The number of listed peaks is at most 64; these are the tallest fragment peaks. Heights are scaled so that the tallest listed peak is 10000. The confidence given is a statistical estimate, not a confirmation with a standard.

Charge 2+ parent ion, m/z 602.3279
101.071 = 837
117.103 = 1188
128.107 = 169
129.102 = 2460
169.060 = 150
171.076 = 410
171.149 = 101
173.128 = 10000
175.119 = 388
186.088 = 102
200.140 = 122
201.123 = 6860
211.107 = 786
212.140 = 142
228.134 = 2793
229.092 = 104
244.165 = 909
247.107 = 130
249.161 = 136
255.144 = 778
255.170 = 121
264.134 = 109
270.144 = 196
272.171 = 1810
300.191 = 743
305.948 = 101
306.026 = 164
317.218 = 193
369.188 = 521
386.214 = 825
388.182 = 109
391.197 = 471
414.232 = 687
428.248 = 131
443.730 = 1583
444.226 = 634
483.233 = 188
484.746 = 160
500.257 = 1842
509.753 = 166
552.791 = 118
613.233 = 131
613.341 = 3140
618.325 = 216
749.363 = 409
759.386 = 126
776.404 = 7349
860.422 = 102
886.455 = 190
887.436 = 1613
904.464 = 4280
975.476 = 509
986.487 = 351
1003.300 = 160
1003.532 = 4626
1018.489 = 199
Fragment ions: 101.071 imm(Q); 173.128 a2; 175.119 y1; 200.140 int. VQ-CO; 201.123 b2; 228.134 int. VQ; 229.092 int. NN; 255.144 y2-NH3; 272.171 y2; 300.191 b3; 369.188 y3-NH3; 386.214 y3; 391.197 int. VQY; 428.248 b4; 444.226 y7-NH3++; 483.233 y4-NH3; 500.257 y4; 613.341 y5; 776.404 y6; 887.436 y7-NH3; 904.464 y7; 1003.532 y8
Candidate: TVVQYLNNPR
Match probability: 99%
Modified residues: none
Chemical formula: C53H86N16O16
Intensity explained: 80%
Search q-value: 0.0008
Protein's organism: Homo sapiens
Order not fixed by the main ion series: T1-V2

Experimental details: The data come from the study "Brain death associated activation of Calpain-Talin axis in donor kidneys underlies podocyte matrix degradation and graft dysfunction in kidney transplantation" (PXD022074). The sample material stems from Homo sapiens. Recorded for this sample: run type: fraction series; material: kidney cortex biopsy, pooled; fraction: gel slice 01. Proteolysis: trypsin. MS used: Q Exactive HF.